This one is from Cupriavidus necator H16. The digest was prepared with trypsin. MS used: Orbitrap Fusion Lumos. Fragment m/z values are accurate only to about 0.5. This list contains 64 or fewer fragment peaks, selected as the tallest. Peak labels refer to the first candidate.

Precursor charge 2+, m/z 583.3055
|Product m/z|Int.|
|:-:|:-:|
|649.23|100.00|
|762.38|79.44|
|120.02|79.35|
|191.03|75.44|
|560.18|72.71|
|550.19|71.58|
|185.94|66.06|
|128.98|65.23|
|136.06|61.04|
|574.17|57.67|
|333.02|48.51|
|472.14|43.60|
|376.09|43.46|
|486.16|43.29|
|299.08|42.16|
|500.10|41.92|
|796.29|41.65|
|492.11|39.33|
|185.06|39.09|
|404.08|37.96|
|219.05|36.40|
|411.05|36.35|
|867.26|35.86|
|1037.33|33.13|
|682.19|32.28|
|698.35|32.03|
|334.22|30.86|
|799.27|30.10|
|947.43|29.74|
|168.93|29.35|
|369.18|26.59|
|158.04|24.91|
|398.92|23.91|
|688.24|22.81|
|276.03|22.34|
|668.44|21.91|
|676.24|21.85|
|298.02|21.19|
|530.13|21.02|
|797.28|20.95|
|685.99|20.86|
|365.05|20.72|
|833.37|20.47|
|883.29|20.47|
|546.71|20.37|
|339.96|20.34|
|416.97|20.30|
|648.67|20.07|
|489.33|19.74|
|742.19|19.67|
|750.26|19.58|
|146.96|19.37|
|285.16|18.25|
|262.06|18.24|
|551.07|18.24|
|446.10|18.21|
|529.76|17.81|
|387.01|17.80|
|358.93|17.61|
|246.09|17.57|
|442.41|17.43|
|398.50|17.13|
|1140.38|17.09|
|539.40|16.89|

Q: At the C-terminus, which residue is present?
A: Lysine (K)

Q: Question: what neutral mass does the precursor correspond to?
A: 1164.596 Da, the result of (m/z minus 1.00728) times 2.

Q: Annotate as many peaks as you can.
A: y1+ +K at 146.96, y3+ +AM(+15.99) at 365.05, y5+ +GQ at 550.19, y6+ +V at 649.23, y7+ +L at 762.38, y8+ +A at 833.37, y9+ +N at 947.43, b2+ +AF at 219.05, b3+ +N at 333.02, b4+ +A at 404.08, y1-H2O+ at 128.98, y2-H2O+ at 276.03, b4-NH3+ at 387.01, a2+ at 191.03, a4+ at 376.09, precursor-H2O++ at 574.17, imm(F) at 120.02, y5+ isotope at 551.07

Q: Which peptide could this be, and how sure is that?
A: AFNALVGQAM(+15.99)K
P(correct): 0.99
Not ruled out: n/a

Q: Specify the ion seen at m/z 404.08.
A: At m/z 404.08 the ion is b4+, which denotes the first 4 residues (AFNA), charge 1+.

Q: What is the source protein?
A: Aspartyl/glutamyl-tRNA(Asn/Gln) amidotransferase subunit B (gatB, Q0KFG1), residues 455 to 465.

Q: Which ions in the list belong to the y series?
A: y1, y3, y5, y6, y7, y8 and y9.

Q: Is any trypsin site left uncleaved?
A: No.